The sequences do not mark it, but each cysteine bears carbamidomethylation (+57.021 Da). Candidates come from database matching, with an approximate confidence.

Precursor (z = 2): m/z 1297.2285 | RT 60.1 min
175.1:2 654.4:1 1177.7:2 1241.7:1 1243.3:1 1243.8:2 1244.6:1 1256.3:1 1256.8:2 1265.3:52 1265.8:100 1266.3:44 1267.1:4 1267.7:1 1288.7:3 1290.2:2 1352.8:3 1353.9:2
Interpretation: IALALTAISLGTARPPPSM[Oxidation]SAAGLAAR [0.60]
Observed mass: 2592.442 Da
Peak annotations: 175.1 [y1], 654.4 [b7], 1352.8 [b14], 1353.9 [b14 13C]

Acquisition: Species sampled: Mus musculus. Conditions of this sample: strain: embryonic stem cells; material: nuclear extract; genotype: FLAG-BMAL1 expressing; treatment: anti-FLAG immunoprecipitation; extract: anti-FLAG pull-down, on-bead tryptic digest. Digested with trypsin. Which instrument and fragmentation? LTQ Orbitrap and HCD. Fragment masses are of low resolution, good to about 0.5 m/z.